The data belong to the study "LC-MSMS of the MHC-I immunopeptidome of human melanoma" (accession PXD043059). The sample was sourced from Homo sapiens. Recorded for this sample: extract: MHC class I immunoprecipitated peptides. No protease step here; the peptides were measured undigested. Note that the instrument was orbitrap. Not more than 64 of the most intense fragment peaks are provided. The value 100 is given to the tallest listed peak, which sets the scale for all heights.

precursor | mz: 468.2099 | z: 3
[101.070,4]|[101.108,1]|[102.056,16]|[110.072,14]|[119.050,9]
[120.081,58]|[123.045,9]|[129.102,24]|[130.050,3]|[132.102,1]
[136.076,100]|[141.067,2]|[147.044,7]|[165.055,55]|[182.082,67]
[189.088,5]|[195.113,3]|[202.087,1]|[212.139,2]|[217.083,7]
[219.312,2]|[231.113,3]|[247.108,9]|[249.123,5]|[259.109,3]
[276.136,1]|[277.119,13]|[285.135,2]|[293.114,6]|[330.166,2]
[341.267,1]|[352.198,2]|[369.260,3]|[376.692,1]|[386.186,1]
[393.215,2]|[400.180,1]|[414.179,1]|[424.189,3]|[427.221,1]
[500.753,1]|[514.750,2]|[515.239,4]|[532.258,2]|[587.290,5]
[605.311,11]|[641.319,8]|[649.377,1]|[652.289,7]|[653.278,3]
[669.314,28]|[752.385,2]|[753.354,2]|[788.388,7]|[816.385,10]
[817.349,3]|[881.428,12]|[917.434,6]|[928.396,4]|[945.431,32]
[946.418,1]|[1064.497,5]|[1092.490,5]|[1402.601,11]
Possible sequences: {"KM[Oxidation]QQHFEFEY": "confident, 99%"}
Calculated monoisotopic mass: 1401.6023 Da; Mass error: +3.9 ppm; Share of listed intensity explained: 69%; Protein match: Asparagine synthetase [glutamine-hydrolyzing] (ASNS, P08243); Protein positions: 83-92; Protein's organism: Homo sapiens; Residues whose order the peaks leave open: K1-M2
What each peak is:
- 136.076: Y immonium
- 182.082: y1+
- 120.081: F immonium
- 945.431: b7+
- 669.314: b5+
- 102.056: E immonium
- 110.072: H immonium
- 277.119: int. FE
- 881.428: b7-CH4SO+
- 816.385: b6+
- 641.319: a5+
- 652.289: b5-NH3+
- 788.388: a6+
- 293.114: y2-H2O+
- 917.434: a7+
- 1092.490: b8+
- 1064.497: a8+
- 249.123: int. FE-CO
- 928.396: b7-NH3+
- 101.070: Q immonium
- 515.239: b4-NH3+
- 259.109: b2-NH3+
- 424.189: int. FEF
- 212.139: b2-CH4SO+
- 285.135: int. HF
- 532.258: b4+
- 752.385: b6-CH4SO+
- 414.179: int. HFE
- 400.180: b6-NH3++
- 276.136: b2+
- 101.108: a1+
- 386.186: b3-H2O+